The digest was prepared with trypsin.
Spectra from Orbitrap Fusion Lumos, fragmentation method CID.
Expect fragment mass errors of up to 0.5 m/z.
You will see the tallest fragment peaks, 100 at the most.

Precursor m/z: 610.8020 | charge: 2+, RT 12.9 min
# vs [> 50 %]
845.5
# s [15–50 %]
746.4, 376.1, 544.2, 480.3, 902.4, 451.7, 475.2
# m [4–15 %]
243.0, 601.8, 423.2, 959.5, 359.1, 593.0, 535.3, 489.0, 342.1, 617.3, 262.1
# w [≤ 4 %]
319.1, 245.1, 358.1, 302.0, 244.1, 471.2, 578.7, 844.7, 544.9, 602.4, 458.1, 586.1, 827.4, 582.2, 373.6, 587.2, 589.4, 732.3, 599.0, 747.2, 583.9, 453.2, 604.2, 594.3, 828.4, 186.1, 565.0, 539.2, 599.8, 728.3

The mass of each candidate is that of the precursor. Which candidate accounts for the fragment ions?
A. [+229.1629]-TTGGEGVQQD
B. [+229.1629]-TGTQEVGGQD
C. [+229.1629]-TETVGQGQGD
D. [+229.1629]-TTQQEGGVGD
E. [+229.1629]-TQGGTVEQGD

Answer: B
Per candidate, the matched b and y ions number 4 for A, 12 for B, 4 for C, 0 for D and 2 for E.

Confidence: 99%
Fragment assignments: 845.5 b6 | 746.4 b5 | 376.1 y4 | 902.4 b7 | 475.2 y5 | 601.8 p-H2O^2 | 959.5 b8 | 359.1 y4-NH3 | 617.3 b4 | 262.1 y2 | 319.1 y3 | 245.1 y2-NH3 | 358.1 y4-H2O | 302.0 y3-NH3 | 471.2 b3-H2O | 458.1 y5-NH3 | 747.2 b5 isotope